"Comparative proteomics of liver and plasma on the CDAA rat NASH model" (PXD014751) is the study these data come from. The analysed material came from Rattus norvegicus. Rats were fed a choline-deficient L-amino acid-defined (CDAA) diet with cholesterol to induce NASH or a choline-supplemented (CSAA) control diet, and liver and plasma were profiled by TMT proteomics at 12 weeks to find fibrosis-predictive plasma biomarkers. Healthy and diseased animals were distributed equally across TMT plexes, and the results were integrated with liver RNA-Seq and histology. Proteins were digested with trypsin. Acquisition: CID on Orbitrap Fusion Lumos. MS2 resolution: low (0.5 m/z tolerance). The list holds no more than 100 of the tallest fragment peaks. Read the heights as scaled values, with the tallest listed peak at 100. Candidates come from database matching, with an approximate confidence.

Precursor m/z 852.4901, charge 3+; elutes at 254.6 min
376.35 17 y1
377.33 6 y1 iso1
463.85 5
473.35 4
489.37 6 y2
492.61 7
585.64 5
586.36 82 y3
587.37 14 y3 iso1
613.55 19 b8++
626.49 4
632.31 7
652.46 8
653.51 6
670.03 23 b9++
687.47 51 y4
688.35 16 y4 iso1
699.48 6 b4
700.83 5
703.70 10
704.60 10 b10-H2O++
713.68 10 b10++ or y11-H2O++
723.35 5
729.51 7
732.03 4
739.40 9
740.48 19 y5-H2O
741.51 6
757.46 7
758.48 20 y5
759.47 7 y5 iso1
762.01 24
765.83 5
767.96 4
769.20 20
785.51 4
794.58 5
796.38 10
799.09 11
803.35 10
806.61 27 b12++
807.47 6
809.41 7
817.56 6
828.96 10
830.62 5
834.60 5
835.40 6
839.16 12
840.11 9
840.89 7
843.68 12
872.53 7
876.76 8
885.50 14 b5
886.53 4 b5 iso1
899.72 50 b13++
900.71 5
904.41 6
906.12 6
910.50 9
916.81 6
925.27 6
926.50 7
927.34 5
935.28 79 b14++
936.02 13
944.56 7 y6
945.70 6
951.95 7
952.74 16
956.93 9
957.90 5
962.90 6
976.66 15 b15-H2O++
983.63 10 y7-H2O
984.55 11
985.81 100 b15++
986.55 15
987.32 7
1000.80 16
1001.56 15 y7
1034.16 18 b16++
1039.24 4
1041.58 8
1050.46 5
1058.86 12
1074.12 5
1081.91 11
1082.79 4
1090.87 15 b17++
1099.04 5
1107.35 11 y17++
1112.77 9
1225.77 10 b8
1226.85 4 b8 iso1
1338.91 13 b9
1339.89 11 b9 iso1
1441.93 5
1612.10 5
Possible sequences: {"(tmt)-LDLQWVQILSEGWATPLK(tmt)": "99%"}
PTMs: a TMT 6/10/11-plex tag on the N-terminus and a TMT 6/10/11-plex tag on K18 | Elemental formula: C115[13C]8H193N25[15N]2O31 | Backbone bonds with an ion: 12 of 17 | Taxon: Rattus norvegicus | Measured neutral mass: 2554.448 Da | Residues the ladder does not order: D2-Q4, V6-I8, S10-E11